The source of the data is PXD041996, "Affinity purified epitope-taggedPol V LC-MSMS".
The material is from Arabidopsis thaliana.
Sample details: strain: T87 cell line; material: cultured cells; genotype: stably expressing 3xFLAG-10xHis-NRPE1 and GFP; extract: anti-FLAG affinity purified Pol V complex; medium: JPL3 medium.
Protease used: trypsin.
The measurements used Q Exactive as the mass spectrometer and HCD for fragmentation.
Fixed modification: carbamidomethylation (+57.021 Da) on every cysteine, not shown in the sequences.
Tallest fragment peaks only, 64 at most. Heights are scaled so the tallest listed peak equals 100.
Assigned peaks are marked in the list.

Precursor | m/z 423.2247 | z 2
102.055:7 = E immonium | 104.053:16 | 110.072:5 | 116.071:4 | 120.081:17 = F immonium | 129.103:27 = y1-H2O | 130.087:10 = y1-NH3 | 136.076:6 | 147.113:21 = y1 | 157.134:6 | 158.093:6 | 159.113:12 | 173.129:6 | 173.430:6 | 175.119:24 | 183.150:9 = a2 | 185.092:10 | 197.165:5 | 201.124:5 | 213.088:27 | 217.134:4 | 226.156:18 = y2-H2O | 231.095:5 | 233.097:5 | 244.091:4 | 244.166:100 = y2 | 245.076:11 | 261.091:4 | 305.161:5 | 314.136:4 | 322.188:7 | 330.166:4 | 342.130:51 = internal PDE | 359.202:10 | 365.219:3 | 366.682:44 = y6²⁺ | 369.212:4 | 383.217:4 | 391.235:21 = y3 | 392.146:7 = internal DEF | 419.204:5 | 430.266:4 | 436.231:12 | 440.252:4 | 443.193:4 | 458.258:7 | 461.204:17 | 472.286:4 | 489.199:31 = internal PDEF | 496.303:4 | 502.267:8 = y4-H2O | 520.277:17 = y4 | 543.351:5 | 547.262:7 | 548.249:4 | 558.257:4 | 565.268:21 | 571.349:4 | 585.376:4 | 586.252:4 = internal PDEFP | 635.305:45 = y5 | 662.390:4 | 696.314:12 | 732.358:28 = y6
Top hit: LPDEFPK, 0.99
Modified residues: none; Chemical formula: C40H60N8O12; Error: +2.1 ppm; Bond coverage: 6 of 6; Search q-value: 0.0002